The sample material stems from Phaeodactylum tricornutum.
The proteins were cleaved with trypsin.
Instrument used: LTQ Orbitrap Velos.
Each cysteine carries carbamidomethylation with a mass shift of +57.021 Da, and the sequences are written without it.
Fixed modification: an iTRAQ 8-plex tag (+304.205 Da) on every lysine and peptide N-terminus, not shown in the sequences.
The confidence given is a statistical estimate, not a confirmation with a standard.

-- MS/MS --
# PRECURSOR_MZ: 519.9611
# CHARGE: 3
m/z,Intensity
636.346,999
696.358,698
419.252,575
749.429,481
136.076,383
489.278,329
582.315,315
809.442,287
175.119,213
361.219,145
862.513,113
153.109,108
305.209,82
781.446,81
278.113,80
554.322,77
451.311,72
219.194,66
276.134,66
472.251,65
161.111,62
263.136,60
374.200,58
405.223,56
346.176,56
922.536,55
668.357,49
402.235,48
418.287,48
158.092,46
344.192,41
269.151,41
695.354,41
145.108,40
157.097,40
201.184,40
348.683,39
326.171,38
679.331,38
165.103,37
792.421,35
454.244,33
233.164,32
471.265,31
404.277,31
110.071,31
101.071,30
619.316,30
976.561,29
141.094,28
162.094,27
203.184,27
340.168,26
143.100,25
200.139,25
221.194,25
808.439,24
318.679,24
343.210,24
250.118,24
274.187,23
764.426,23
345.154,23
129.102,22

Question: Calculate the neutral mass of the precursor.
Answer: Subtract 1.00728 from the m/z and multiply the result by 3: 1556.861 Da.

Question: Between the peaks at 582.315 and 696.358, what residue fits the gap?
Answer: Difference 114.043, in line with asparagine (N) (residue mass 114.043).

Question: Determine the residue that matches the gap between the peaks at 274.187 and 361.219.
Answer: The distance between the peaks is 87.032, which fits the residue mass of serine (S), 87.032.

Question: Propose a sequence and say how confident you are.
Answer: NYNLLFQSVR (prob. 99%)

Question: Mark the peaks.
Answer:
mz,ion
636.346,y5
696.358,b3
419.252,b1
749.429,y6
136.076,imm. Y
489.278,y4
582.315,b2
809.442,b4
175.119,y1
361.219,y3
862.513,y7
781.446,a4
278.113,int(YN)
554.322,a2
276.134,int(FQ)
472.251,y4-NH3
922.536,b5
668.357,a3
158.092,y1-NH3
344.192,y3-NH3
679.331,b3-NH3
792.421,b4-NH3
471.265,y4-H2O
101.071,imm. Q
619.316,y5-NH3
976.561,y8
318.679,y5²⁺
343.210,y3-H2O
250.118,int(YN-CO)
274.187,y2

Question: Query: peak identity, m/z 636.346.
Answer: Assignment for m/z 636.346: y5, i.e. the last 5 residues (FQSVR), charge 1+.

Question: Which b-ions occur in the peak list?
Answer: b1, b2, b3, b4 and b5.

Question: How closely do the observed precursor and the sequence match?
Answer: m/z (calc) = 519.9612; error = -0.2 ppm.

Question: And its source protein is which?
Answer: Pyruvate kinase (PK4, Q2TSW7), residues 376 to 385.